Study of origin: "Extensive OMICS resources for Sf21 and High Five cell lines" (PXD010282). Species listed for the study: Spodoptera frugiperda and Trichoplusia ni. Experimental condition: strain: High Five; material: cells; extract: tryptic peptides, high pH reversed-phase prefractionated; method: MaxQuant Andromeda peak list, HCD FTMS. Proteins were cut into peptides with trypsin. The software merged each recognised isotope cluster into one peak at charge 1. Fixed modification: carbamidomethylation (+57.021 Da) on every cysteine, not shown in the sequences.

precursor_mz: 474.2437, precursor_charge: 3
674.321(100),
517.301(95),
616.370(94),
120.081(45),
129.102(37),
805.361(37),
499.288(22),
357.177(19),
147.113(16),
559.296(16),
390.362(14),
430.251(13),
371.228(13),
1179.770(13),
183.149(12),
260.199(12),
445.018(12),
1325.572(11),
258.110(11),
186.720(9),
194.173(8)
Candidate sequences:
1. KMGLEDMVEQLK (almost certain, 99%)
Modifications: none
Formula: C60H105N15O20S2
Explained intensity: 80%
Protein match: Dynactin subunit 1 (LOC113492373, A0A7E5VBP3)
Residues: 448-459
Neutral mass: 1419.709 Da
Residues whose order the peaks leave open: K1-L4, E9-Q10
Peak identities: 674.321 -> b(6); 517.301 -> y(4); 616.370 -> y(5); 129.102 -> y(1)-H2O; 805.361 -> b(7); 499.288 -> y(4)-H2O; 357.177 -> int VEQ; 147.113 -> y(1); 559.296 -> b(5); 430.251 -> b(4); 371.228 -> y(3)-NH3; 260.199 -> y(2); 258.110 -> int EQ